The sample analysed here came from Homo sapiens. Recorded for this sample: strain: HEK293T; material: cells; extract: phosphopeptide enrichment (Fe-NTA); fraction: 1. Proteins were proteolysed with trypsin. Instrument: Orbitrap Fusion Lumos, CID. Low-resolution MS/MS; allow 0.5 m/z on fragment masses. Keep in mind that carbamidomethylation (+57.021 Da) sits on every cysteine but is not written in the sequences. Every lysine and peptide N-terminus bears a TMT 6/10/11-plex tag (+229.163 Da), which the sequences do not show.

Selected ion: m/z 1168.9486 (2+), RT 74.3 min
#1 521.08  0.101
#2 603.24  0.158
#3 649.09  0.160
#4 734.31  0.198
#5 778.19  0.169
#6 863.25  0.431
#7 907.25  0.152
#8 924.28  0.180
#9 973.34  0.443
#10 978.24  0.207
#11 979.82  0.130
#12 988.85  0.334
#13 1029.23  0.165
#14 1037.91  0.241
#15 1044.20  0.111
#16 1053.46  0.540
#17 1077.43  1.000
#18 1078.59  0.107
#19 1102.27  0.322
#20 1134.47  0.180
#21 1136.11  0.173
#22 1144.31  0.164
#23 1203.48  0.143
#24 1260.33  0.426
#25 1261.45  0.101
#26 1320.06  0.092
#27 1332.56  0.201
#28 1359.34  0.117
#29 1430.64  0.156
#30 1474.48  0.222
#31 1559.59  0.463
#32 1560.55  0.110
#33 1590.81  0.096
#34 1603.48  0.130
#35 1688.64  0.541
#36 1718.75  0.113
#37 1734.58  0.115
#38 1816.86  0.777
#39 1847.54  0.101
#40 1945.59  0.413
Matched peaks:
1077.43: b7
1688.64: b12
1559.59: b11
863.25: b5
1260.33: y10
1945.59: b14
1474.48: y12
978.24: b6
1332.56: b10-H3PO4
734.31: b4
1134.47: b8
778.19: y6
649.09: y5
603.24: b3
1430.64: b10
907.25: y7
1203.48: b9-H3PO4
1603.48: y13
1359.34: y11
1734.58: y14
1718.75: b13-H3PO4
1560.55: b11 isotope
1078.59: b7 isotope
1847.54: y15
521.08: y4
Sequences that fit:
1. EMLMEDVGS[Phospho]EEEQEEED (99%)
Mods: phosphorylation on S9
Elemental formula: C87[13C]4H143N19[15N]O45PS2
Precursor mass error: +1.1 ppm
Matched intensity: 61%
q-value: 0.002
From protein: Nuclear ubiquitous casein and cyclin-dependent kinase substrate 1 (NUCKS1, Q9H1E3)
Protein positions: 105-121
Precursor neutral mass: 2335.883 Da
Cleavage: one end was not made by the enzyme
Residues the ladder does not order: E1-M2, S9-E10, E15-D17